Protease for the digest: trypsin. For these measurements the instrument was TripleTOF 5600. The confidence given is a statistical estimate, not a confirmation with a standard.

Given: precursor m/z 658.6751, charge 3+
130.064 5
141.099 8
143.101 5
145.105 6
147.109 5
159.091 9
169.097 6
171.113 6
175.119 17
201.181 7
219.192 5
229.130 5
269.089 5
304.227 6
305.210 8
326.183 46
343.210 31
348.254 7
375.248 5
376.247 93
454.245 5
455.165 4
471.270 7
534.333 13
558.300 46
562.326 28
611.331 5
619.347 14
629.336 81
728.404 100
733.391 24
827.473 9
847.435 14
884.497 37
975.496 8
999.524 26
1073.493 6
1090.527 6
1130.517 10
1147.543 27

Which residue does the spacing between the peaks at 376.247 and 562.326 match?
Peak-to-peak difference 186.079; matches tryptophan (W), residue mass 186.079.

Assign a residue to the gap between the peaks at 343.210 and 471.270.
Gap 128.060: glutamine (Q), residue mass 128.059.

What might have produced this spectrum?
(itraq8)-AWGNNQDGVVASQPAR (confidence 99%)

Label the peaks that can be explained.
- 159.091: imm(W)
- 169.097: internal PA
- 171.113: internal VA
- 175.119: y1
- 229.130: y2-NH3
- 305.210: cleaved tag
- 326.183: y3-NH3
- 343.210: y3
- 348.254: a1
- 376.247: b1
- 454.245: y4-NH3
- 471.270: y4
- 534.333: a2
- 558.300: y5
- 562.326: b2
- 611.331: y6-H2O
- 619.347: b3
- 629.336: y6
- 728.404: y7
- 733.391: b4
- 827.473: y8
- 847.435: b5
- 884.497: y9
- 975.496: b6
- 999.524: y10
- 1073.493: b7-NH3
- 1090.527: b7
- 1130.517: b8-NH3
- 1147.543: b8

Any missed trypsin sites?
No site was missed.

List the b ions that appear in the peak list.
b1, b2, b3, b4, b5, b6, b7 and b8.

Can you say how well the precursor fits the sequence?
The m/z should be 658.6747 in theory, so the error is +0.6 ppm.